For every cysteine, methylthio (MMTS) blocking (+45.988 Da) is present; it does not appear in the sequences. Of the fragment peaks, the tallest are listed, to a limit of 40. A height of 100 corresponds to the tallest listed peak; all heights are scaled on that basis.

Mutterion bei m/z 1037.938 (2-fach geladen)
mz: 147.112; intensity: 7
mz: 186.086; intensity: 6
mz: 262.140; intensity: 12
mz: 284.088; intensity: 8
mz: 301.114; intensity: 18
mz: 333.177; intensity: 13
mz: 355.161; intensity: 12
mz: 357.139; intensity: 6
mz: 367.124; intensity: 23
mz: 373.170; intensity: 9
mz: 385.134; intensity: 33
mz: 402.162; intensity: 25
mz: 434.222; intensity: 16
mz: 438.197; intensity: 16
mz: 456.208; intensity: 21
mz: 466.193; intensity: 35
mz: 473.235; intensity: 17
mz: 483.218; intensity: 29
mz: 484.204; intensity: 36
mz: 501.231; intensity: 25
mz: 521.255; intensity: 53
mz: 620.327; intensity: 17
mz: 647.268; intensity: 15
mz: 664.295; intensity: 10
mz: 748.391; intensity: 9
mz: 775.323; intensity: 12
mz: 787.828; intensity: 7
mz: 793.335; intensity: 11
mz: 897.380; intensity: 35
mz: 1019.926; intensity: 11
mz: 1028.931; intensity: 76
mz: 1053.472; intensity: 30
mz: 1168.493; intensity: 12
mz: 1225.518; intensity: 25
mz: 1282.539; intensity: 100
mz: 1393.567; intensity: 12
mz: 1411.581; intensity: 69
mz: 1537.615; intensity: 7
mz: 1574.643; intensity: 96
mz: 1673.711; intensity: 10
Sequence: QGDTVYEGGDGVCQVSTADK (very high)
PTMs: only the fixed ones
Formula: C83H131N23O35S2
Explained intensity: 87%
Bonds covered: 17 of 19
Observed mass: 2073.861 Da
Peptide ends: one end was not made by the enzyme
Residues whose order the peaks leave open: Q1-G2, G11-V12
Ion assignments: {"y1": 147.112, "b2": 186.086, "y2": 262.140, "b3-NH3": 284.088, "b3": 301.114, "y3": 333.177, "int. GDTV": 373.170, "b4-NH3": 385.134, "b4": 402.162, "y4": 434.222, "a5": 473.235, "b5-H2O": 483.218, "b5-NH3": 484.204, "b5": 501.231, "y5": 521.255, "y6": 620.327, "b6-NH3": 647.268, "b6": 664.295, "y7": 748.391, "b7-H2O": 775.323, "y15(2+)": 787.828, "b7": 793.335, "y8": 897.380, "precursor-H2O(2+)": 1028.931, "y10": 1053.472, "y11": 1168.493, "y12": 1225.518, "y13": 1282.539, "y14-H2O": 1393.567, "y14": 1411.581, "y15": 1574.643, "y16": 1673.711}

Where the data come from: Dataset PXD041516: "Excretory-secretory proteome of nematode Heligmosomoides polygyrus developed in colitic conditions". The sample was prepared from Heligmosomoides polygyrus bakeri. Experimental condition: material: excretory-secretory products; time: L4 stage (6 days post infection). Digest: trypsin. Note that the instrument was LTQ Orbitrap Elite.